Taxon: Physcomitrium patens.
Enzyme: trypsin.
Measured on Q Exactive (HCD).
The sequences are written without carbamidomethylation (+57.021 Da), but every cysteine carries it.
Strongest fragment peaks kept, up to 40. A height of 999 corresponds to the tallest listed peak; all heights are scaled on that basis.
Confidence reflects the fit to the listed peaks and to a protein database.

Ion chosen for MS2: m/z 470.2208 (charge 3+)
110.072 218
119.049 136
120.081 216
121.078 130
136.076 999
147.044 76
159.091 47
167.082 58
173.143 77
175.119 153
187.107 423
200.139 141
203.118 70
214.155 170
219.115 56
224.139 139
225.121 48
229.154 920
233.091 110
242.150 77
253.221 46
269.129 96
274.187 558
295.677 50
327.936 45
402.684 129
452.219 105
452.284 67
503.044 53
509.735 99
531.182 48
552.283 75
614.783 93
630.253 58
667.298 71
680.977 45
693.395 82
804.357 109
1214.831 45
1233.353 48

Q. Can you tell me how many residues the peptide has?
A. Length: 11 residues.

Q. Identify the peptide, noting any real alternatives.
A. YNIDVHDYDVR
Estimated probability: 99%

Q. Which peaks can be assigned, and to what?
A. y1 = 175.119, y2 = 274.187, y4 = 552.283, y5 = 667.298, y6 = 804.357, y6++ = 402.684, y7++ = 452.219, y8++ = 509.735, y10-NH3++ = 614.783, int HDYD = 531.182, imm. H = 110.072, imm. Y = 136.076

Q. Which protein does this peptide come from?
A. Translation initiation factor IF-3 (LOC112291549, A0A2K1JGJ2), residues 193 to 203.

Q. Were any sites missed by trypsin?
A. No site was missed.

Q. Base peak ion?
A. Peak at m/z 136.076, assigned imm. Y: the immonium ion of tyrosine.